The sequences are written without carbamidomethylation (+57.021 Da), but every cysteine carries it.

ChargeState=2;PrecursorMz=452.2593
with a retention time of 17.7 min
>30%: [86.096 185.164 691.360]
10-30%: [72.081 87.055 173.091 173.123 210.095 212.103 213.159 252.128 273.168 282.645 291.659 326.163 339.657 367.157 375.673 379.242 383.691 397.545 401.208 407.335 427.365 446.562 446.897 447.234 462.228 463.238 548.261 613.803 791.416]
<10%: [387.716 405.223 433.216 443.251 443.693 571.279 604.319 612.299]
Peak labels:
y5+: 604.319
y6+: 691.360
b2+: 213.159
a2+: 185.164
precursor-H2O++: 443.251
V immonium: 72.081
L/I immonium: 86.096
Likeliest peptide: IVSSIEQK [0.75]
Observed mass: 902.504 Da

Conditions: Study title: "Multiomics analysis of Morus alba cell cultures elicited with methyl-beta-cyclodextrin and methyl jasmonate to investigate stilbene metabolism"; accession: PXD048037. Species of origin: Morus alba. Recorded for this sample: material: suspension culture cells; extract: total protein, phenol extraction, tryptic digest; time: 72 h. Proteolytic enzyme: trypsin. Which instrument and fragmentation? 6550 iFunnel Q-TOF LC/MS and CID.